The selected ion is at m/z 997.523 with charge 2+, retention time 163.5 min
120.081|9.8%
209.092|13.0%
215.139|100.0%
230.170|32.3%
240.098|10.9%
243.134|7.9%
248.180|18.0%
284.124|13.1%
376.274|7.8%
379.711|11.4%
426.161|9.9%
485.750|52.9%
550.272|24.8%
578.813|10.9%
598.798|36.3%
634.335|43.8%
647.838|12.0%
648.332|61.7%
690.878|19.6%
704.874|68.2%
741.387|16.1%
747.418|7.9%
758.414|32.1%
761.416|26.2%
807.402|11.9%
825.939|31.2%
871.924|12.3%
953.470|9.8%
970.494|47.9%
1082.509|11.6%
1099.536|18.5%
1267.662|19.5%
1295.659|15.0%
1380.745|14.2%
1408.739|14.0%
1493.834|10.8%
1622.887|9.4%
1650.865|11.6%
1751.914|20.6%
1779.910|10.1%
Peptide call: [+229.1629]-AWRDPDEPVLLEEPV
Chance of being right: 99%
Alternatives: -
Modified residues: a TMT 6/10/11-plex tag on the N-terminus
Formula: C88[13C]4H141N20[15N]O28
Theoretical neutral mass: 1993.0359 Da
Bonds covered: 9 of 14
Source protein: Aldo-keto reductase family 1 member A1 (AKR1A1, P14550)
Taxon: Homo sapiens
Termini: one end was not made by the enzyme
Peak assignments: 215.139 y2; 230.170 cleaved tag; 243.134 int. LE; 550.272 b7^2+; 598.798 b8^2+; 648.332 b9^2+; 704.874 b10^2+; 741.387 b4-NH3; 758.414 b4; 761.416 b11^2+; 825.939 b12^2+; 953.470 b6-NH3; 970.494 b6; 1082.509 b7-NH3; 1099.536 b7; 1267.662 a9; 1295.659 b9; 1380.745 a10; 1408.739 b10; 1650.865 b12; 1751.914 a13; 1779.910 b13

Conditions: Organism(s): Homo sapiens. Conditions of this sample: material: lung tissue; clinical group: never-smoker lung adenocarcinoma without EGFR or ALK alteration; extract: tryptic peptides, high-pH reversed-phase fraction, global proteome; fraction: 15. The peptides result from digestion with trypsin. Instrument: Q Exactive; fragmentation: HCD.